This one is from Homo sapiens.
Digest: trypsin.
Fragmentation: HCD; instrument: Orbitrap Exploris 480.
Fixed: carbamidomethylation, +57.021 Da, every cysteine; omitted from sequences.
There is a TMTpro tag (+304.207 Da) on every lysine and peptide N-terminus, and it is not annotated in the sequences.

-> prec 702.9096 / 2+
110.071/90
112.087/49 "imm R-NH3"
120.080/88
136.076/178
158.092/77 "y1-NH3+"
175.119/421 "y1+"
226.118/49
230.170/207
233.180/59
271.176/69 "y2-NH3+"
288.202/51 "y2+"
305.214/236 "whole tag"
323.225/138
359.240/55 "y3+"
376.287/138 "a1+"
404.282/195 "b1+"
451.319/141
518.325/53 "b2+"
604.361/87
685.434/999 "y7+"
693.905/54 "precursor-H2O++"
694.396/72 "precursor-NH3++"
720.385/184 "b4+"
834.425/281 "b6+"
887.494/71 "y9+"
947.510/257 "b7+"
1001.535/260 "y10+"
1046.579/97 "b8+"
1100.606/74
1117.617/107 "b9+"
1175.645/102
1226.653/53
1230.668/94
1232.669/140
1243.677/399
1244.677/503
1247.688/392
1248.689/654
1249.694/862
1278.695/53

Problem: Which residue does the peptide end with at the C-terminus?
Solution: Arginine, R.

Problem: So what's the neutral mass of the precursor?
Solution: A neutral mass of 1403.805 Da follows from (m/z − 1.00728) × 2.

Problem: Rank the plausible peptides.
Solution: VNSDGGLVALR (prob. 0.99)

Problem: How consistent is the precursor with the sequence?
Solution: The theoretical m/z is 702.9101, which gives an error of -0.8 ppm.

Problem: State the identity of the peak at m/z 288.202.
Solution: The peak at m/z 288.202 comes from y2+, that is, the last 2 residues (LR), charge 1+.

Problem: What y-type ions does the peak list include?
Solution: y1, y2, y3, y7, y9 and y10.